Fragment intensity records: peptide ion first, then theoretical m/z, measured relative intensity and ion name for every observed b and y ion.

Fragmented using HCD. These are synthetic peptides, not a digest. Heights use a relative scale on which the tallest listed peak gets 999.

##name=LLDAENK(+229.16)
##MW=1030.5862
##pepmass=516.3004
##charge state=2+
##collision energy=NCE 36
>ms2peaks
227.175 : 300 [b2]
342.202 : 220 [b3]
376.276 : 460 [y1]
490.319 : 799 [y2]
619.361 : 529 [y3]
690.398 : 500 [y4]
805.425 : 999 [y5]
918.509 : 60 [y6]

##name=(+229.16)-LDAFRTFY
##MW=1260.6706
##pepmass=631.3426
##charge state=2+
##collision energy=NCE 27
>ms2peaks
182.081 : 100 [y1]
329.150 : 170 [y2]
343.254 : 200 [b1]
416.748 : 480 [b5^2]
458.281 : 969 [b2]
467.271 : 230 [b6^2]
529.318 : 140 [b3]
540.806 : 470 [b7^2]
586.298 : 40 [y4]
676.387 : 120 [b4]
733.367 : 50 [y5]
804.404 : 999 [y6]
919.431 : 320 [y7]

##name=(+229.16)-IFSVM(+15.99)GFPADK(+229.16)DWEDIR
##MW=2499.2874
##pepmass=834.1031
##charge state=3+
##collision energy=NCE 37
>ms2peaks
175.119 : 170 [y1]
288.203 : 999 [y2]
343.254 : 210 [b1]
403.230 : 40 [y3]
490.323 : 100 [b2]
577.355 : 150 [b3]
595.822 : 150 [y7^2]
653.335 : 10 [y8^2]
676.423 : 140 [b4]
718.352 : 190 [y5]
737.380 : 100 [y10^2]
810.915 : 20 [y11^2]
823.459 : 20 [b5]
833.379 : 20 [y6]
834.465 : 230 [b11^2]
839.425 : 30 [y12^2]
880.480 : 40 [b6]
891.979 : 20 [b12^2]
1027.548 : 30 [b7]
1107.053 : 50 [b15^2]
1190.637 : 20 [y7]
1376.701 : 20 [y9]
1473.754 : 70 [y10]

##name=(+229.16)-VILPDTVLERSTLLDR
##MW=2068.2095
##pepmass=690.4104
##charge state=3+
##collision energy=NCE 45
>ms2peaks
175.119 : 999 [y1]
290.146 : 70 [y2]
329.239 : 689 [b1]
403.230 : 50 [y3]
430.751 : 60 [y7^2]
442.323 : 719 [b2]
495.272 : 10 [y8^2]
516.314 : 50 [y4]
551.814 : 20 [y9^2]
555.407 : 659 [b3]
601.349 : 20 [y10^2]
617.362 : 70 [y5]
651.872 : 160 [y11^2]
683.419 : 20 [b10^2]
704.394 : 180 [y6]
757.912 : 60 [y13^2]
767.486 : 290 [b5]
777.459 : 20 [b12^2]
814.454 : 40 [y14^2]
868.534 : 110 [b6]
870.996 : 20 [y15^2]
948.056 : 10 [b15^2]
967.603 : 40 [b7]
1080.687 : 10 [b8]
1102.621 : 10 [y9]
1209.729 : 10 [b9]

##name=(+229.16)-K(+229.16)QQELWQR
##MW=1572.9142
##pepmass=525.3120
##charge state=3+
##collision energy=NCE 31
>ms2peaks
175.119 : 709 [y1]
294.218 : 210 [b1^2]
303.178 : 60 [y2]
358.247 : 150 [b2^2]
486.798 : 619 [b4^2]
489.257 : 100 [y3]
543.340 : 999 [b5^2]
602.341 : 200 [y4]
636.379 : 579 [b6^2]
700.409 : 769 [b7^2]
731.383 : 100 [y5]
859.442 : 110 [y6]
987.501 : 140 [y7]
1085.672 : 30 [b5]

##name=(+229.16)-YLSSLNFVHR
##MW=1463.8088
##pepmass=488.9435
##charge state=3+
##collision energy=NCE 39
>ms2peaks
156.593 : 70 [y2^2]
175.119 : 689 [y1]
206.127 : 40 [y3^2]
279.661 : 70 [y4^2]
312.178 : 559 [y2]
336.682 : 20 [y5^2]
393.234 : 749 [b1]
411.246 : 549 [y3]
506.318 : 539 [b2]
558.315 : 519 [y4]
593.350 : 689 [b3]
672.358 : 749 [y5]
680.382 : 999 [b4]
785.442 : 60 [y6]
793.466 : 190 [b5]
872.474 : 40 [y7]
907.509 : 200 [b6]

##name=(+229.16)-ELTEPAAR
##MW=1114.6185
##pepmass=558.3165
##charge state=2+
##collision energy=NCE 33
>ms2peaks
175.119 : 749 [y1]
359.213 : 250 [b1]
414.246 : 769 [y4]
472.297 : 130 [b2]
543.289 : 50 [y5]
573.345 : 240 [b3]
644.336 : 80 [y6]
702.387 : 999 [b4]
757.420 : 270 [y7]
870.477 : 290 [b6]
941.514 : 230 [b7]

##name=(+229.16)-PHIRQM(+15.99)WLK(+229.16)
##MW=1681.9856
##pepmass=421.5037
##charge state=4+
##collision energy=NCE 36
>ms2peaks
232.645 : 60 [b2^2]
287.847 : 130 [b5^3]
336.859 : 70 [b6^3]
367.237 : 150 [b4^2]
376.276 : 999 [y1]
398.885 : 20 [b7^3]
431.266 : 270 [b5^2]
464.282 : 160 [b2]
489.360 : 340 [y2]
504.784 : 310 [b6^2]
553.821 : 30 [y6^2]
577.366 : 20 [b3]
597.824 : 30 [b7^2]
610.363 : 20 [y7^2]
675.439 : 30 [y3]
1008.561 : 10 [b6]

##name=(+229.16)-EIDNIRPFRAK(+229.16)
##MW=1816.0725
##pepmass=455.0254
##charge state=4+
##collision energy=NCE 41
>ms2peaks
283.183 : 50 [y5^3]
302.211 : 40 [y3^2]
359.213 : 839 [b1]
372.912 : 30 [y7^3]
375.745 : 100 [y4^2]
376.276 : 310 [y1]
410.926 : 350 [y8^3]
424.271 : 929 [y5^2]
447.313 : 410 [y2]
449.268 : 20 [y9^3]
457.596 : 40 [b9^3]
472.297 : 420 [b2]
485.780 : 180 [b6^2]
486.963 : 110 [y10^3]
502.322 : 30 [y6^2]
534.306 : 30 [b7^2]
558.864 : 10 [y7^2]
587.324 : 999 [b3]
615.885 : 30 [y8^2]
701.367 : 430 [b4]
729.941 : 40 [y10^2]
814.451 : 120 [b5]
847.535 : 40 [y5]
970.552 : 20 [b6]